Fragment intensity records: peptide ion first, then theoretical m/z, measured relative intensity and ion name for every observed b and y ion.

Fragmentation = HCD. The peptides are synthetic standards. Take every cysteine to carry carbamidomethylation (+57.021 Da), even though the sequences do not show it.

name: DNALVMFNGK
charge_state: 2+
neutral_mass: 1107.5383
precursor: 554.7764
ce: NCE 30
ms2:
  879.476: 235  # y8+
  808.439: 419  # y7+
  695.354: 999  # y6+
  596.286: 581  # y5+
  513.267: 35  # b5+
  465.246: 272  # y4+
  414.198: 167  # b4+
  318.177: 171  # y3+
  301.114: 962  # b3+
  230.077: 940  # b2+
  204.134: 60  # y2+
  147.113: 127  # y1+

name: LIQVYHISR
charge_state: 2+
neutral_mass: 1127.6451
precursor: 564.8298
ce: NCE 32
ms2:
  1015.568: 44  # y8+
  954.541: 9  # b8+
  902.484: 999  # y7+
  774.426: 617  # y6+
  754.425: 27  # b6+
  675.357: 699  # y5+
  617.366: 12  # b5+
  512.294: 312  # y4+
  508.288: 206  # y8++
  454.302: 55  # b4+
  451.746: 275  # y7++
  387.716: 40  # y6++
  375.235: 129  # y3+
  355.234: 350  # b3+
  338.182: 49  # y5++
  262.151: 121  # y2+
  256.651: 47  # y4++
  227.175: 229  # b2+
  175.119: 67  # y1+

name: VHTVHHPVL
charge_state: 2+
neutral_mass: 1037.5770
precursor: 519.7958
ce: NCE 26
ms2:
  802.457: 999  # y7+
  711.369: 563  # b6+
  701.409: 133  # y6+
  602.341: 132  # y5+
  574.310: 138  # b5+
  470.262: 546  # y8++
  465.282: 142  # y4+
  454.248: 693  # b8++
  437.251: 53  # b4+
  404.714: 124  # b7++
  356.188: 128  # b6++
  338.182: 153  # b3+
  328.223: 563  # y3+
  237.135: 756  # b2+

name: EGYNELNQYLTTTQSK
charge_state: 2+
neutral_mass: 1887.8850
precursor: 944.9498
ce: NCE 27
ms2:
  1539.765: 115  # y13+
  1425.722: 209  # y12+
  1325.601: 19  # b11+
  1296.679: 519  # y11+
  1224.553: 47  # b10+
  1183.595: 999  # y10+
  1111.469: 72  # b9+
  1069.552: 373  # y9+
  948.406: 77  # b8+
  941.494: 657  # y8+
  880.429: 7  # y15++
  851.918: 26  # y14++
  820.347: 47  # b7+
  778.430: 562  # y7+
  770.386: 29  # y13++
  713.365: 6  # y12++
  706.304: 110  # b6+
  665.346: 793  # y6+
  648.843: 5  # y11++
  593.220: 179  # b5+
  564.299: 432  # y5+
  464.178: 107  # b4+
  463.251: 350  # y4+
  362.203: 149  # y3+
  350.135: 60  # b3+
  234.145: 212  # y2+
  187.071: 54  # b2+
  147.113: 53  # y1+

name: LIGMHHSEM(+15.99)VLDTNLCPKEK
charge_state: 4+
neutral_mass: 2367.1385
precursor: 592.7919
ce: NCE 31
ms2:
  1217.620: 173  # y10+
  1151.534: 48  # b10+
  1104.535: 444  # y9+
  1052.465: 57  # b9+
  989.508: 232  # y8+
  888.461: 243  # y7+
  797.871: 162  # b14++
  774.418: 387  # y6+
  752.359: 183  # y19+++
  741.352: 215  # b19+++
  740.850: 61  # b13++
  732.365: 139  # y12++
  714.664: 298  # y18+++
  690.326: 340  # b12++
  661.334: 646  # y5+
  658.848: 55  # y11++
  632.812: 59  # b11++
  609.313: 178  # y10++
  576.270: 436  # b10++
  552.771: 146  # y9++
  526.736: 338  # b9++
  501.303: 999  # y4+
  495.258: 187  # y8++
  404.250: 67  # y3+
  331.171: 48  # y5++
  276.155: 112  # y2+
  251.155: 38  # y4++
  227.175: 314  # b2+
  147.113: 390  # y1+

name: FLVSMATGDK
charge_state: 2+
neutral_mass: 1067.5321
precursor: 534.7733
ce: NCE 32
ms2:
  921.471: 138  # y9+
  808.387: 999  # y8+
  709.319: 555  # y7+
  622.286: 160  # y6+
  491.246: 155  # y5+
  420.209: 183  # y4+
  319.161: 87  # y3+
  261.160: 536  # b2+
  147.113: 212  # y1+

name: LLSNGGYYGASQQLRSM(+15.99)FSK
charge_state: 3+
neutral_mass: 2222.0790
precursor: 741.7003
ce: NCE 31
ms2:
  1518.737: 78  # y13+
  1355.674: 178  # y12+
  1227.615: 99  # y10+
  1055.505: 60  # y19++
  1012.524: 99  # y8+
  998.963: 999  # y18++
  955.447: 306  # y17++
  898.425: 500  # y16++
  884.466: 102  # y7+
  869.914: 351  # y15++
  841.404: 287  # y14++
  771.382: 107  # y6+
  759.872: 675  # y13++
  678.340: 569  # y12++
  649.830: 115  # y11++
  615.281: 87  # y5+
  614.311: 67  # y10++
  570.795: 69  # y9++
  381.213: 100  # y3+
  314.207: 109  # b3+
  234.145: 170  # y2+
  227.175: 641  # b2+
  147.113: 156  # y1+

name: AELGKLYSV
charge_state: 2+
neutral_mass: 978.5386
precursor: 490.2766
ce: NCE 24
ms2:
  908.509: 21  # y8+
  862.467: 131  # b8+
  779.466: 999  # y7+
  775.435: 165  # b7+
  666.382: 521  # y6+
  612.372: 37  # b6+
  609.361: 36  # y5+
  499.287: 14  # b5+
  481.266: 75  # y4+
  454.758: 17  # y8++
  431.737: 24  # b8++
  390.237: 155  # y7++
  388.221: 7  # b7++
  371.193: 11  # b4+
  368.182: 22  # y3+
  314.171: 80  # b3+
  205.118: 204  # y2+
  201.087: 779  # b2+
  118.086: 96  # y1+

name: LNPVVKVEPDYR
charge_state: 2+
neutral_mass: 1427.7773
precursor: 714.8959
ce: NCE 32
ms2:
  1201.658: 249  # y10+
  1104.605: 78  # y9+
  1091.609: 60  # b10+
  1005.536: 452  # y8+
  906.468: 458  # y7+
  879.530: 39  # b8+
  778.373: 393  # y6+
  750.487: 56  # b7+
  679.305: 205  # y5+
  658.354: 114  # y11++
  601.332: 741  # y10++
  552.806: 37  # y9++
  550.262: 240  # y4+
  523.324: 81  # b5+
  503.272: 91  # y8++
  453.738: 40  # y7++
  424.255: 108  # b4+
  338.182: 999  # y2+
  325.187: 127  # b3+
  228.134: 318  # b2+
  175.119: 106  # y1+

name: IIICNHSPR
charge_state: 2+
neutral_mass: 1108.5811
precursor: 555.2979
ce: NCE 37
ms2:
  996.504: 127  # y8+
  883.420: 999  # y7+
  770.336: 681  # y6+
  610.306: 269  # y5+
  498.756: 107  # y8++
  496.263: 164  # y4+
  442.214: 323  # y7++
  385.672: 212  # y6++
  359.204: 172  # y3+
  272.172: 168  # y2+
  227.175: 390  # b2+
  175.119: 122  # y1+

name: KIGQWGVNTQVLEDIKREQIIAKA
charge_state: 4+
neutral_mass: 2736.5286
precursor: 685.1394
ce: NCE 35
ms2:
  1112.585: 182  # b10+
  985.057: 136  # y17++
  984.526: 200  # b9+
  928.036: 154  # y16++
  883.501: 467  # b23+++
  883.478: 467  # b8+
  877.512: 281  # y15++
  813.483: 780  # y14++
  769.436: 786  # b7+
  763.949: 999  # y13++
  707.407: 616  # y12++
  670.367: 551  # b6+
  642.885: 260  # y11++
  619.026: 70  # y16+++
  613.346: 289  # b5+
  585.372: 261  # y10++
  556.796: 92  # b10++
  542.658: 65  # y14+++
  515.355: 41  # y5+
  509.635: 120  # y13+++
  492.767: 589  # b9++
  471.940: 52  # y12+++
  464.782: 51  # y8++
  442.243: 72  # b8++
  428.926: 51  # y11+++
  427.266: 163  # b4+
  402.271: 250  # y4+
  385.221: 40  # b7++
  335.687: 102  # b6++
  299.208: 72  # b3+
  289.187: 518  # y3+
  242.186: 143  # b2+
  218.150: 772  # y2+